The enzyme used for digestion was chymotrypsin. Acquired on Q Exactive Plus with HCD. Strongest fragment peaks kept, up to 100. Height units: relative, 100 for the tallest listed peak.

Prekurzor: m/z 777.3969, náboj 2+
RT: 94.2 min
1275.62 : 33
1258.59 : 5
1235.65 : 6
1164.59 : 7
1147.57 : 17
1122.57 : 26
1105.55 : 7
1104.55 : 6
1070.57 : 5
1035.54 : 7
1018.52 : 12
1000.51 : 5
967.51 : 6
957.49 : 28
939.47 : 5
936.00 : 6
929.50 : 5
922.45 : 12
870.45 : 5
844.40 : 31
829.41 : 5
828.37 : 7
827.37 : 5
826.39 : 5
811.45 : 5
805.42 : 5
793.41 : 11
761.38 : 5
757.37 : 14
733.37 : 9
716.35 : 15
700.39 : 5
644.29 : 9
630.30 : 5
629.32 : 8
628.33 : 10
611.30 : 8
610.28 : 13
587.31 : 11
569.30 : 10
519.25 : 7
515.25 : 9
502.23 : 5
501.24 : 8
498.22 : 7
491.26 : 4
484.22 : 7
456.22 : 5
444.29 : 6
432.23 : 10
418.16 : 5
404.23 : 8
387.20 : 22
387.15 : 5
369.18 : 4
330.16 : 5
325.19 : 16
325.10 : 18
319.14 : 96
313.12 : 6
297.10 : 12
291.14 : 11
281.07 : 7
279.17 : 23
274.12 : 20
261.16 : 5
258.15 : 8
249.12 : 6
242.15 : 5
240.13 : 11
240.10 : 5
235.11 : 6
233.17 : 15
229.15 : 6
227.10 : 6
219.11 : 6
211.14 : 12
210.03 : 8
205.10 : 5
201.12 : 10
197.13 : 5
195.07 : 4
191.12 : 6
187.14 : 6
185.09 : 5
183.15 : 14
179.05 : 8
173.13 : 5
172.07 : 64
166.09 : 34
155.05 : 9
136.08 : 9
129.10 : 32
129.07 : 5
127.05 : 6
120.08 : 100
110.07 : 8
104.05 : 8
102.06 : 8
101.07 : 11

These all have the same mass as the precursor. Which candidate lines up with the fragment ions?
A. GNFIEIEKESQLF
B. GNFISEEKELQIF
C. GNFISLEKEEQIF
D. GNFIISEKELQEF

C fits best. Matched b and y ions stand at 9 for A, 11 for B, 15 for C and 10 for D.

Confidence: confident
Peak annotations:
mz,ion
101.07,Imm-Q
102.06,Imm-E
120.08,Imm-F
155.05,b2-NH3
166.09,y1
172.07,b2
173.13,int. IS-CO
201.12,int. IS
240.13,int. EK-H2O
242.15,int. QI
258.15,int. EK
261.16,y2-H2O
279.17,y2
291.14,a3
319.14,b3
330.16,int. SLE
387.15,int. EEQ
432.23,b4
501.24,b5-H2O
502.23,b5-NH3
515.25,int. KEEQ
519.25,b5
761.38,b7
793.41,y6
922.45,y7
1000.51,b9-H2O
1018.52,b9
1035.54,y8
1104.55,y9-H2O
1105.55,y9-NH3
1122.57,y9
1147.57,b10
1235.65,y10
1258.59,b11-NH3
1275.62,b11